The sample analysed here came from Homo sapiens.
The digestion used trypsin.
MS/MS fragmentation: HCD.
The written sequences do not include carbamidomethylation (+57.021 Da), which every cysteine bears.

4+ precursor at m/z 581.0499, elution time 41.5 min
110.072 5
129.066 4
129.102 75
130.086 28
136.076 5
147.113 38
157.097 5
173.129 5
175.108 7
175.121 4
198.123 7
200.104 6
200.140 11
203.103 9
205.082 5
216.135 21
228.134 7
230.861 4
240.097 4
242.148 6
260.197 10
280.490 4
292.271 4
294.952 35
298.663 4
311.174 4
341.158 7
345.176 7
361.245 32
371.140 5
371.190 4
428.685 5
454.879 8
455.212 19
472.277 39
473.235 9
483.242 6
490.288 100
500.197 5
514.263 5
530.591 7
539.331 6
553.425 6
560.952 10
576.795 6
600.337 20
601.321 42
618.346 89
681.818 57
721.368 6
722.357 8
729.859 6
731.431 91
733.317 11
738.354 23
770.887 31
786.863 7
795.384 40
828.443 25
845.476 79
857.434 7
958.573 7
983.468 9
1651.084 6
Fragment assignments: y1 (147.113), y2 (260.197), y3 (361.245), y4 (490.288), y5 (618.346), y6 (731.431), y7 (845.476), b2 (216.135), b3 (345.176), b4 (473.235), b6 (733.317), b8 (983.468), b11++ (681.818), b11+++ (454.879), b12++ (738.354), b13++ (795.384), b13+++ (530.591), y1-H2O (129.102), y1-NH3 (130.086), y4-H2O (472.277), y5-H2O (600.337), y5-NH3 (601.321), y7-NH3 (828.443), b2-H2O (198.123), b13-NH3++ (786.863), NL-CO internal (200.140), NL internal (228.134), LQ internal (242.148), imm. H (110.072), b11+++ M+1 (455.212)
Putative peptide: SKEQMELHHQNLNLQETLK with an M+1 precursor - 0.90
Mods: none | Chemical formula: C98H162N30O33S | Monoisotopic mass: 2319.1641 Da | Measured neutral mass: 2320.170 Da (M+1 peak)